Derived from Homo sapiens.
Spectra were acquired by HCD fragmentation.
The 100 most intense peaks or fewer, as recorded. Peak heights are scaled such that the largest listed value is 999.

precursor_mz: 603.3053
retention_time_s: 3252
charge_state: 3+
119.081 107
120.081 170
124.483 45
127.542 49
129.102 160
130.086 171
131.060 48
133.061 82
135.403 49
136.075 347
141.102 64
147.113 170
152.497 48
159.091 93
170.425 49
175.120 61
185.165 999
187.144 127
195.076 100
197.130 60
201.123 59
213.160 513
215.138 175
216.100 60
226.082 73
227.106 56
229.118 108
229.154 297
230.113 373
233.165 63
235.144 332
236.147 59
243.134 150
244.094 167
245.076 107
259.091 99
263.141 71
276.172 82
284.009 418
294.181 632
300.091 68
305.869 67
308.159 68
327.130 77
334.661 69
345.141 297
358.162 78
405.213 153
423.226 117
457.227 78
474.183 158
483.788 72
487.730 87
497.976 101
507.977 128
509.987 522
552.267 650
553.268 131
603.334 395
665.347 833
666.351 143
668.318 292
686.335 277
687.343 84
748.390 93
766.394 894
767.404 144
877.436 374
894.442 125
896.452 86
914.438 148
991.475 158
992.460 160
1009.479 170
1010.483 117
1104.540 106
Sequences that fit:
- LVTQDELDQTLEEFK [very strong]
PTMs: none; Monoisotopic mass: 1806.8887 Da; Explained intensity: 71%; Bonds covered: 10 of 14; Source protein: DNA-directed RNA polymerases I, II, and III subunit RPABC1 (POLR2E, P19388); Organism: Homo sapiens; Neutral mass: 1806.894 Da
Fragment ions: 120.081 (imm. F), 129.102 (y1-H2O+), 130.086 (y1-NH3+), 147.113 (y1+), 185.165 (a2+), 187.144 (int TL-CO), 197.130 (int TL-H2O), 201.123 (int VT), 213.160 (b2+), 215.138 (int TL), 216.100 (int QD-CO), 229.118 (int LD), 230.113 (int TQ), 243.134 (int EL), 244.094 (int QD), 245.076 (int DE), 259.091 (int EE), 276.172 (y2-H2O+), 294.181 (y2+), 327.130 (int TQD-H2O), 345.141 (int TQD), 358.162 (int DEL), 405.213 (y3-H2O+), 423.226 (y3+), 474.183 (int TQDE), 552.267 (y4+), 553.268 (y4+ isotope), 665.347 (y5+), 666.351 (y5+ isotope), 668.318 (b6-H2O+), 686.335 (b6+), 687.343 (b6+ isotope), 748.390 (y6-H2O+), 766.394 (y6+), 767.404 (y6+ isotope), 877.436 (y7-NH3+), 894.442 (y7+), 896.452 (b8-H2O+), 914.438 (b8+), 991.475 (y8-H2O+), 992.460 (y8-NH3+), 1009.479 (y8+), 1010.483 (y8+ isotope), 1104.540 (y9-H2O+)